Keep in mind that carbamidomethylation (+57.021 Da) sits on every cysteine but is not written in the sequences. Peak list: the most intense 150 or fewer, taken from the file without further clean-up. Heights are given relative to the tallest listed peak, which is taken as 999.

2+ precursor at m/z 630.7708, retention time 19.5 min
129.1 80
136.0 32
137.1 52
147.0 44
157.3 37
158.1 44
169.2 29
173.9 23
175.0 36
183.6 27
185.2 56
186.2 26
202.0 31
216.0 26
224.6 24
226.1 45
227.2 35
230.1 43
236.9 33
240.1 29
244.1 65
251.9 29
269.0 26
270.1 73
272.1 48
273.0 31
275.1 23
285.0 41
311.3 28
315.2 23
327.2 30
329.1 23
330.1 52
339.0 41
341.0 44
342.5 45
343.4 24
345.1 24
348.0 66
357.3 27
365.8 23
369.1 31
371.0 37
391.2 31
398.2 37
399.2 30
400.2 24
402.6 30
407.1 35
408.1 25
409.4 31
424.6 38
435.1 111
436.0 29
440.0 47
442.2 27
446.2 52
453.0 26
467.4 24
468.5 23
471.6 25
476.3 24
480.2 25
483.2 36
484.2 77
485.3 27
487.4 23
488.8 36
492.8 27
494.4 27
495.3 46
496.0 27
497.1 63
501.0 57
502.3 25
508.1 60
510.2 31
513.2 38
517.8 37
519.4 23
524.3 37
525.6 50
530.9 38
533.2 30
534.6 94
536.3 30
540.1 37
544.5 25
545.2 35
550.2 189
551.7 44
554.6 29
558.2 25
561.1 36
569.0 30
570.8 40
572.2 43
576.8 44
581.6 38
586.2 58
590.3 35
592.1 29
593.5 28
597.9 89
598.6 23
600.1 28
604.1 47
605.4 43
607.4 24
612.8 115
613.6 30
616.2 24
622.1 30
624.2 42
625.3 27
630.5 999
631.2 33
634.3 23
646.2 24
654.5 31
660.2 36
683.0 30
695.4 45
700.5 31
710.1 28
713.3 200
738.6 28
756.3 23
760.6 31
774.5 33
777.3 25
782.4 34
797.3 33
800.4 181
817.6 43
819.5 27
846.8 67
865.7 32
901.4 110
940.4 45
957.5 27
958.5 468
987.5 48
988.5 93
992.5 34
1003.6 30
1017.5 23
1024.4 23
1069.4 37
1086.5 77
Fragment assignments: 958.5 y(8), 713.3 y(5), 550.2 y(4), 800.4 y(6), 435.1 y(3), 901.4 y(7), 1086.5 y(9), 185.2 y(1), 330.1 y(2)-18, 940.4 y(8)-18, 147.0 a(2), 285.0 b(3)-18, 175.0 b(2), 782.4 y(6)-18, 136.0 immonium Y, 436.0 y(3) isotope, 275.1 a(3)
Leading candidate: SSQGTSYDSYR(+10.01)
Conf.: very strong, 99%
Modified residues: a heavy SILAC label on R11; Calculated mass: 1259.5294 Da; Precursor mass error: -1.8 ppm; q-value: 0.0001; From protein: Gem-associated protein 4 (GEMIN4, P57678); Measured neutral mass: 1259.527 Da

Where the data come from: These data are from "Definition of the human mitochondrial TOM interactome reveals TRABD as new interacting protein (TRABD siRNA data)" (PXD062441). Sample: Homo sapiens. Digestion was done with trypsin. Data were collected with HCD fragmentation on Orbitrap Ascend. Fragment tolerance: 0.5 m/z.